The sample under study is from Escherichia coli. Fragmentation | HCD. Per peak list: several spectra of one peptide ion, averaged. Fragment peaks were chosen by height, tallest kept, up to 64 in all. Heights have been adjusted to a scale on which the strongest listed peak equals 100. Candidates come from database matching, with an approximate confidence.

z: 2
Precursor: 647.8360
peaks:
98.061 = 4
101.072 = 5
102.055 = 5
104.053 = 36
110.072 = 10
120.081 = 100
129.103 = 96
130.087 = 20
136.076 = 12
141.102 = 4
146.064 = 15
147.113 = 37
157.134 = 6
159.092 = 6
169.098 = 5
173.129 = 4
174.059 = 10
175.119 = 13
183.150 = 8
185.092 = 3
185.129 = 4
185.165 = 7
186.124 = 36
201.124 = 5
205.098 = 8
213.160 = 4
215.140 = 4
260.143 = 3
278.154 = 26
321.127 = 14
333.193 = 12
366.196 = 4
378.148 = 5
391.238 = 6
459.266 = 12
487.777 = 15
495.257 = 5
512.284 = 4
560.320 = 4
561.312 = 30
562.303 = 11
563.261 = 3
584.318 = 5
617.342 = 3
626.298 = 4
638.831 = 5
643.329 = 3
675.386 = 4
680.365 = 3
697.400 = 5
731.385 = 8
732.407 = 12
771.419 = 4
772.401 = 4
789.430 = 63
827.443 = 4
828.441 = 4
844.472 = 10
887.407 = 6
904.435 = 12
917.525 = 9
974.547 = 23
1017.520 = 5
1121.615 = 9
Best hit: (+42.01)-MFGKGGLGNLMK
Match probability: 99%
Bond coverage: 10 of 11
Protein: Nucleoid-associated protein YbaB (ybaB, P0A8B5)
Location: 1-12
Ion assignments: imm(M) (104.053), imm(F) (120.081), y1-H2O (129.103), y1-NH3 (130.087), a1 (146.064), y1 (147.113), b1 (174.059), internal GK (186.124), internal FG (205.098), y2-H2O (260.143), y2 (278.154), b2 (321.127), internal FGK (333.193), b3 (378.148), y3 (391.238), y9^2 (459.266), y10^2 (487.777), y11^2 (561.312), y5 (562.303), b5 (563.261), prec-H2O^2 (638.831), y6 (675.386), y7 (732.407), y8 (789.430), b9-NH3 (887.407), b9 (904.435), y9 (917.525), y10 (974.547), b10 (1017.520), y11 (1121.615)